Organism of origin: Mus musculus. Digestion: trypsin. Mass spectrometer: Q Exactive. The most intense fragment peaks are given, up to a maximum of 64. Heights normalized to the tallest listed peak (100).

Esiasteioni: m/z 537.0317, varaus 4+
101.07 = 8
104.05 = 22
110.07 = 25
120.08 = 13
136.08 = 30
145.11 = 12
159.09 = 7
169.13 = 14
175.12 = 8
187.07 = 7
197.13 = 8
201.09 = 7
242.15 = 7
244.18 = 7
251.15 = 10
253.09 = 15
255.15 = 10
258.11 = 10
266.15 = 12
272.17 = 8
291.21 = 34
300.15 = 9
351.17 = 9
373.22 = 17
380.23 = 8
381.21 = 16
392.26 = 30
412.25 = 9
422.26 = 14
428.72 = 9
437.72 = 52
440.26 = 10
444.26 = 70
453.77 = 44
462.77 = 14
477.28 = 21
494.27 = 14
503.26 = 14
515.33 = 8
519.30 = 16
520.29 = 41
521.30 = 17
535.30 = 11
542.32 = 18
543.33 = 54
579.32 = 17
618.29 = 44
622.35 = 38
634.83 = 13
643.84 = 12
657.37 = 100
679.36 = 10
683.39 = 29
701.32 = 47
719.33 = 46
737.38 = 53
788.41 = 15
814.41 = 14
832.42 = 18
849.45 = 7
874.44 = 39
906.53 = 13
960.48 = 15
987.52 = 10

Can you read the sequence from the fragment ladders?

At charge 4+, a precursor m/z of 537.0317 gives a neutral mass of 2144.098 Da.

Take water plus a proton (19.018) as the start and read the y series from the C-terminus:
y1 291.21: +272.19 = K(+144.10)
y2 392.26: +101.05 = T
y3 521.30: +129.04 = E
y4 622.35: +101.05 = T
y5 737.38: +115.03 = D
y6 874.44: +137.06 = H
y7 987.52: +113.08 = L/I
Last y ion to whole peptide (MH+): 1157.58 = an unresolved gap

From the N-terminus, the b series, with one proton (1.007) as its origin:
b1 244.18: +243.17 = V with the terminal +144.10
b2 373.22: +129.04 = E
b3 444.26: +71.04 = A
b4 543.33: +99.07 = V
b5 657.37: +114.04 = N
b6 788.41: +131.04 = M

The complement of y 987.52 lies 370.18 from b 788.41: an unresolved gap

Putting the steps together: [iTRAQ4plex]-VEAVNM<370.18>LHDTETK[iTRAQ4plex]. This is not a full sequence. L stands for leucine or isoleucine, which have the same mass.

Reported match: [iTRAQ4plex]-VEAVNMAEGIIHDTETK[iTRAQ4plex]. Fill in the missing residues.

- AEGI: calculated 370.185, observed 370.18
Calculated mass 2144.103 Da; observed 2144.098 Da.

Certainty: 0.99
Peak identities:
104.05	imm M
110.07	imm H
145.11	cleaved tag
187.07	int(EG)
201.09	int(EA)
244.18	b1
251.15	int(IH)
253.09	int(HD)
258.11	int(AEG)
291.21	y1
300.15	int(EAV)
373.22	b2
392.26	y2
428.72	y6-H2O 2+
437.72	y6 2+
444.26	b3
494.27	y7 2+
515.33	a4
521.30	y3
543.33	b4
579.32	y9 2+
622.35	y4
634.83	y10-H2O 2+
643.84	y10 2+
657.37	b5
679.36	y11 2+
737.38	y5
788.41	b6
874.44	y6
987.52	y7